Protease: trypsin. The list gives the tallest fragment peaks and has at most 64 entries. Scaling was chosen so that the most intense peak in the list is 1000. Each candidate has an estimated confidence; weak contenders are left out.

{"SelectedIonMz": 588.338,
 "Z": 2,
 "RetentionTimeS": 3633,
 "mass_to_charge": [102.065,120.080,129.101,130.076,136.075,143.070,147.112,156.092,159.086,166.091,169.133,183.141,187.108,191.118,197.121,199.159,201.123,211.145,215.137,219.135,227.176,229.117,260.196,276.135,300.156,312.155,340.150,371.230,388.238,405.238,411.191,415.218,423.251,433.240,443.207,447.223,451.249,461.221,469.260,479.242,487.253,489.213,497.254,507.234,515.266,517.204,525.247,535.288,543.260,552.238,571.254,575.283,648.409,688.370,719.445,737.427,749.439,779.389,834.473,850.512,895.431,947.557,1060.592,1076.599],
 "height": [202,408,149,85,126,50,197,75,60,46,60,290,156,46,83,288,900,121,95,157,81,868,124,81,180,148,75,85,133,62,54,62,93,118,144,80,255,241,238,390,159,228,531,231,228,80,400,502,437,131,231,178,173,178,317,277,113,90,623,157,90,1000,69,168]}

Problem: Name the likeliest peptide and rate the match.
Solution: VELDALFQIK
Posterior probability: 99%

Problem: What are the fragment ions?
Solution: 947.557 is y8; 201.123 is a2; 229.117 is b2; 834.473 is y7; 120.080 is immonium F; 719.445 is y6; 147.112 is y1; 300.156 is int(LDA); 648.409 is y5; 1076.599 is y9; 129.101 is y1-18; 260.196 is y2; 371.230 is y3-17; 447.223 is int(DALF)

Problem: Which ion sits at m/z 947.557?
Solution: Identity of m/z 947.557: y8 - the last 8 residues (LDALFQIK), charge 1+.

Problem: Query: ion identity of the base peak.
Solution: The peak at m/z 947.557 is assigned to y8, which represents the last 8 residues (LDALFQIK), charge 1+.

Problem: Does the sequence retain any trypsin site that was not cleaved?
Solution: None present.